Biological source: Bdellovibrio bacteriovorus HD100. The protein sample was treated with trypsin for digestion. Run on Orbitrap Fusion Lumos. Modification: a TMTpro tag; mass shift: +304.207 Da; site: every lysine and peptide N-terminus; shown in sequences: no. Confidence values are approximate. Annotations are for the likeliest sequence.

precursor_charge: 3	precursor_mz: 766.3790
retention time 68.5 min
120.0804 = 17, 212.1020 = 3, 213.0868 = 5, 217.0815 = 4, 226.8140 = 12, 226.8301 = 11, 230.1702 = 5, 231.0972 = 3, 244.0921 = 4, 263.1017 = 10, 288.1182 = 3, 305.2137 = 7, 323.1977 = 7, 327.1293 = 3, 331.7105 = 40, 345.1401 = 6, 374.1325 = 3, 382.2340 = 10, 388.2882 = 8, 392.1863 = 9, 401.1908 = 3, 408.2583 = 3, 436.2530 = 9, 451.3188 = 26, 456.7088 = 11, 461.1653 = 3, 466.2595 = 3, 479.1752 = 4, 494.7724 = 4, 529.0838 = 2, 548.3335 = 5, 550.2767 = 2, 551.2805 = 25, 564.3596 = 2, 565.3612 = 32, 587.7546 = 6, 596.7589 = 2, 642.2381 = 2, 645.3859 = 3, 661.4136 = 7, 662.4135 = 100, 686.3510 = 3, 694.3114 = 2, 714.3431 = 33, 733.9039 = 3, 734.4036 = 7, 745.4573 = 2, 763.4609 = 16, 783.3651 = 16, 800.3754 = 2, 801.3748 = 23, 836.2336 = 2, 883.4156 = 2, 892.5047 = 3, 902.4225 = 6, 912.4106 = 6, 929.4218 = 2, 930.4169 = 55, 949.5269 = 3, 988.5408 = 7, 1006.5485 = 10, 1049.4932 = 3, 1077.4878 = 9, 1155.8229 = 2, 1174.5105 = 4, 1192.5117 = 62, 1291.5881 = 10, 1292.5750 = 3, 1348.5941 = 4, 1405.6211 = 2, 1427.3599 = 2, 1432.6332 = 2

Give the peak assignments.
{"y1 +K": 451.3188, "y2 +N": 565.3612, "y3 +P": 662.4135, "y3^2": 331.7105, "y4 +T": 763.4609, "y4^2": 382.2340, "y5 +E": 892.5047, "y6 +G": 949.5269, "y7 +G": 1006.5485, "b1 +M": 436.2530, "b2 +D": 551.2805, "b3 +Y": 714.3431, "b4 +S": 801.3748, "b5 +E": 930.4169, "b6 +F": 1077.4878, "b7 +D": 1192.5117, "b8 +V": 1291.5881, "b9 +G": 1348.5941, "b10 +G": 1405.6211, "y2-NH3": 548.3335, "y3-NH3": 645.3859, "y3-NH3^2": 323.1977, "y4-H2O": 745.4573, "y6-H2O^2": 466.2595, "y7-H2O": 988.5408, "y7-H2O^2": 494.7724, "b4-H2O": 783.3651, "b5-H2O": 912.4106, "b7-H2O": 1174.5105, "a1": 408.2583, "a3": 686.3510, "a5": 902.4225, "a6": 1049.4932, "PN internal": 212.1020, "ET-H2O internal": 213.0868, "SE internal": 217.0815, "ET internal": 231.0972, "GGE internal": 244.0921, "FD internal": 263.1017, "GET internal": 288.1182, "GGET internal": 345.1401, "SEFD internal": 479.1752, "imm F": 120.0804, "intact tag": 305.2137}

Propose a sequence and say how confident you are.
MDYSEFDVGGETPNK
P(correct): 0.99

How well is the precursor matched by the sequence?
Calculated m/z: 766.3799; error: -1.2 ppm.

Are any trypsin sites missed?
Zero missed sites.